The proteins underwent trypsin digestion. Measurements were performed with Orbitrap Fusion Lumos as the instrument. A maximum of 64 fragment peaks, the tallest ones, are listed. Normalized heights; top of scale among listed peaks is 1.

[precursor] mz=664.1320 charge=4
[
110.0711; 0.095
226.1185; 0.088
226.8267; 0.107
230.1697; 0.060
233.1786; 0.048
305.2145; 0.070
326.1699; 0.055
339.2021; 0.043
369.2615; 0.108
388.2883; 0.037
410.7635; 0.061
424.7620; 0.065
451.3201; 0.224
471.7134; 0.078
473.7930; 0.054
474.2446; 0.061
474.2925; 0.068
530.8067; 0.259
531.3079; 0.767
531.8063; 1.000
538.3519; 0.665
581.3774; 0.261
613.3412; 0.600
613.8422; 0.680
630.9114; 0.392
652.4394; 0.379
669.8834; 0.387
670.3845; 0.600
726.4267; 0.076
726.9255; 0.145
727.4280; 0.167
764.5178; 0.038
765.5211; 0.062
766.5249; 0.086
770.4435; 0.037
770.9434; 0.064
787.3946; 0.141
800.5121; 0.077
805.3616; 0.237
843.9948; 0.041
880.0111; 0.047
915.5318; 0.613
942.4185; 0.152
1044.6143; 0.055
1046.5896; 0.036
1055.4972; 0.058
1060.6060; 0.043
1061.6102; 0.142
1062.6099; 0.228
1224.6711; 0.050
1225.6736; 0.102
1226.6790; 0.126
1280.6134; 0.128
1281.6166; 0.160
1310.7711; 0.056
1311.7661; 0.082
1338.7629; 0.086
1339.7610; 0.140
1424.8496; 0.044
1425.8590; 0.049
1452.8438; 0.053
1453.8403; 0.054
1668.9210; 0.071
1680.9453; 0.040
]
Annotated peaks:
ion	m/z
imm. H	110.0711
intact tag	305.2145
b1++	369.2615
y9++	471.7134
y5+	474.2446
b5++	581.3774
b6++	630.9114
b14+++	727.4280
y8+	805.3616
y9+	942.4185
y10+	1055.4972
y12+	1280.6134
y12+ 13C	1281.6166
Match: [TMTpro]-K[TMTpro]PLDVVLPQLHEAMGGQGR
Estimated confidence: probable, 90%
Modified residues: a TMTpro tag on the N-terminus and a TMTpro tag on K1
Molecular formula: C105[13C]14H199N29[15N]4O32S
Calculated mass: 2652.5031 Da
Precursor error: -1.6 ppm
Explained intensity: 18%
Cleavages seen: 8 of 18
Precursor neutral mass: 2652.499 Da